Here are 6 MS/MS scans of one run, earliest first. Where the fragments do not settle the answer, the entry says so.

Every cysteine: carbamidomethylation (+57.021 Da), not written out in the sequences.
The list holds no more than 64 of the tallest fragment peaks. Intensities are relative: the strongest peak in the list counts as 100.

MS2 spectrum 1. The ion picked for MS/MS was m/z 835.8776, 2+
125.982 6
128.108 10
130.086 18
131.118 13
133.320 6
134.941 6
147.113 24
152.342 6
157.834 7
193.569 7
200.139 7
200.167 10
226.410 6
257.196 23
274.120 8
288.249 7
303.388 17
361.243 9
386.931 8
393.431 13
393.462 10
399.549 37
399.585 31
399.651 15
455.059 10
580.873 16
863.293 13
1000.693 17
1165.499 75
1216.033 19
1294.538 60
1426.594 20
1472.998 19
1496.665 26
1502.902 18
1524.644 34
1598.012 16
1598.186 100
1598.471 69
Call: LCEQAERYDEMVK (favoured, 65%)
Interpreted peaks:
125.982 6 n/a
128.108 10 n/a
130.086 18 y_1-NH3
131.118 13 n/a
133.320 6 n/a
134.941 6 n/a
147.113 24 y_1
152.342 6 n/a
157.834 7 n/a
193.569 7 n/a
200.139 7 n/a
200.167 10 n/a
226.410 6 n/a
257.196 23 n/a
274.120 8 b_2
288.249 7 n/a
303.388 17 n/a
361.243 9 n/a
386.931 8 n/a
393.431 13 n/a
393.462 10 n/a
399.549 37 n/a
399.585 31 n/a
399.651 15 n/a
455.059 10 n/a
580.873 16 n/a
863.293 13 n/a
1000.693 17 n/a
1165.499 75 b_9
1216.033 19 n/a
1294.538 60 b_10
1426.594 20 n/a
1472.998 19 n/a
1496.665 26 n/a
1502.902 18 n/a
1524.644 34 b_12
1598.012 16 n/a
1598.186 100 n/a
1598.471 69 n/a

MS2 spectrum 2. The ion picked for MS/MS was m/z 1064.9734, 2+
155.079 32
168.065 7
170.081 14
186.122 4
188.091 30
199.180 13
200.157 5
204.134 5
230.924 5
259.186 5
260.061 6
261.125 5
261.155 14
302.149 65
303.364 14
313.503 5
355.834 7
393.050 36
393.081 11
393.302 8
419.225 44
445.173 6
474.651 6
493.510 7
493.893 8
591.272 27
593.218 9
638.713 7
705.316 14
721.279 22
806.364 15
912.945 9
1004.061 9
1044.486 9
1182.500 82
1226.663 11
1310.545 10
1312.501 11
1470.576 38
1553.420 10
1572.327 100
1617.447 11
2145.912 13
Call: IIPGFMCQGGDFTNGDGTGGK (probable, 90%)
Interpreted peaks:
155.079 32 n/a
168.065 7 n/a
170.081 14 n/a
186.122 4 y_2-H2O
188.091 30 n/a
199.180 13 a_2
200.157 5 n/a
204.134 5 y_2
230.924 5 n/a
259.186 5 n/a
260.061 6 n/a
261.125 5 n/a
261.155 14 y_3
302.149 65 int PGF
303.364 14 n/a
313.503 5 n/a
355.834 7 n/a
393.050 36 n/a
393.081 11 n/a
393.302 8 n/a
419.225 44 y_5
445.173 6 n/a
474.651 6 n/a
493.510 7 n/a
493.893 8 n/a
591.272 27 y_7
593.218 9 int PGFMC
638.713 7 n/a
705.316 14 y_8
721.279 22 int PGFMCQ
806.364 15 y_9
912.945 9 n/a
1004.061 9 n/a
1044.486 9 n/a
1182.500 82 y_13
1226.663 11 n/a
1310.545 10 n/a
1312.501 11 n/a
1470.576 38 y_15
1553.420 10 n/a
1572.327 100 n/a
1617.447 11 n/a
2145.912 13 n/a

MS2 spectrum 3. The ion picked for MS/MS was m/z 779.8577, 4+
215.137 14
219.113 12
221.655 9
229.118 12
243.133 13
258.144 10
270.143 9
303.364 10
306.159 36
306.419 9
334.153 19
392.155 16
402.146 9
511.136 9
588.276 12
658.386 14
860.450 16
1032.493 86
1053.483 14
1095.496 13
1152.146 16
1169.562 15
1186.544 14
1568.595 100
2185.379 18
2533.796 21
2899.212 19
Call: FWEVISDEHGIDPTGTYHGDSDLQLER (uncertain, 60%)
Interpreted peaks:
215.137 14 n/a
219.113 12 n/a
221.655 9 n/a
229.118 12 n/a
243.133 13 n/a
258.144 10 n/a
270.143 9 n/a
303.364 10 n/a
306.159 36 a_2
306.419 9 n/a
334.153 19 b_2
392.155 16 n/a
402.146 9 n/a
511.136 9 n/a
588.276 12 n/a
658.386 14 y_5
860.450 16 y_7
1032.493 86 y_9
1053.483 14 n/a
1095.496 13 n/a
1152.146 16 n/a
1169.562 15 y_10
1186.544 14 n/a
1568.595 100 n/a
2185.379 18 n/a
2533.796 21 n/a
2899.212 19 n/a

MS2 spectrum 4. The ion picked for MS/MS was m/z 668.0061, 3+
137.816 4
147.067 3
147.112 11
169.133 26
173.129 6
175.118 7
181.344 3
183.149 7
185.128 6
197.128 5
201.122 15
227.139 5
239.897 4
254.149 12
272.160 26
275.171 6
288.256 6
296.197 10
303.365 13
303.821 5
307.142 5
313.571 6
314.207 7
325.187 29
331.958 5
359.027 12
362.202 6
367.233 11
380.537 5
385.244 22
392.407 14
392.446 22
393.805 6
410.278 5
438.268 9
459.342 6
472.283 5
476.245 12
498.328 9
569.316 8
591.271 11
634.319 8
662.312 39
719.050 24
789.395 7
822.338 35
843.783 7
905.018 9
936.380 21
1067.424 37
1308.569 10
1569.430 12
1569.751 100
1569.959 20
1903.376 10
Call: ISLALPVGAIMNCADNSGAK (secure, 99%)
Interpreted peaks:
137.816 4 n/a
147.067 3 n/a
147.112 11 y_1
169.133 26 n/a
173.129 6 a_2
175.118 7 n/a
181.344 3 n/a
183.149 7 n/a
185.128 6 n/a
197.128 5 n/a
201.122 15 b_2
227.139 5 n/a
239.897 4 n/a
254.149 12 int PVG
272.160 26 int SLA
275.171 6 y_3
288.256 6 n/a
296.197 10 b_3-H2O
303.365 13 n/a
303.821 5 n/a
307.142 5 n/a
313.571 6 n/a
314.207 7 b_3
325.187 29 int PVGA
331.958 5 n/a
359.027 12 n/a
362.202 6 y_4
367.233 11 b_4-H2O
380.537 5 n/a
385.244 22 b_4
392.407 14 n/a
392.446 22 n/a
393.805 6 n/a
410.278 5 n/a
438.268 9 int PVGAI
459.342 6 n/a
472.283 5 n/a
476.245 12 y_5
498.328 9 b_5
569.316 8 n/a
591.271 11 y_6
634.319 8 n/a
662.312 39 y_7
719.050 24 n/a
789.395 7 n/a
822.338 35 y_8
843.783 7 n/a
905.018 9 n/a
936.380 21 y_9
1067.424 37 y_10
1308.569 10 y_13
1569.430 12 n/a
1569.751 100 n/a
1569.959 20 n/a
1903.376 10 n/a

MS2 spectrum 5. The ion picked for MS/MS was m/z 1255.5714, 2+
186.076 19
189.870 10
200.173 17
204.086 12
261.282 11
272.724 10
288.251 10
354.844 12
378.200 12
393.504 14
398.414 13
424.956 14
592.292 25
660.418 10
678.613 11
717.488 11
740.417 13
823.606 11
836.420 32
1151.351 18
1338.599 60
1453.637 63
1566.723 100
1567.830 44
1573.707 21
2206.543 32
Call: AESSDVANAVLDGADCVMLSGETAK (uncertain, 60%)
Interpreted peaks:
186.076 19 n/a
189.870 10 n/a
200.173 17 n/a
204.086 12 n/a
261.282 11 n/a
272.724 10 n/a
288.251 10 n/a
354.844 12 n/a
378.200 12 n/a
393.504 14 n/a
398.414 13 n/a
424.956 14 n/a
592.292 25 y_6
660.418 10 n/a
678.613 11 n/a
717.488 11 n/a
740.417 13 n/a
823.606 11 n/a
836.420 32 y_8
1151.351 18 n/a
1338.599 60 y_13
1453.637 63 y_14
1566.723 100 y_15
1567.830 44 n/a
1573.707 21 n/a
2206.543 32 n/a

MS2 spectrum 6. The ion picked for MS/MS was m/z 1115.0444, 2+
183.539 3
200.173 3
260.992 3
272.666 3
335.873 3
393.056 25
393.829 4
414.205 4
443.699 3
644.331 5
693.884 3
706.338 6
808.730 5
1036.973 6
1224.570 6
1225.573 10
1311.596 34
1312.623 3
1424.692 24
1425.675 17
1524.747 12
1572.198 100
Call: DLYSNIVLSGGSTMFPGISDR (probable, 90%)
Interpreted peaks:
183.539 3 n/a
200.173 3 n/a
260.992 3 n/a
272.666 3 n/a
335.873 3 n/a
393.056 25 n/a
393.829 4 n/a
414.205 4 n/a
443.699 3 n/a
644.331 5 y_6
693.884 3 n/a
706.338 6 b_6
808.730 5 n/a
1036.973 6 n/a
1224.570 6 y_12
1225.573 10 n/a
1311.596 34 y_13
1312.623 3 n/a
1424.692 24 y_14
1425.675 17 n/a
1524.747 12 n/a
1572.198 100 n/a

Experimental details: Organism of origin: Schistosoma mansoni. Reanalysis of shotgun proteomics data from dissected esophageal fragments of adult Schistosoma mansoni worms, aimed at characterising esophageal gland proteins (such as MEG proteins) as potential vaccine antigens. The original design compared esophageal fragments with the posterior male body as a reference proteome. Sample details: material: esophageal fragment of adult worm; time: adult, 45 days after mouse infection. The sample was digested using trypsin. The instrument used was Q Exactive HF.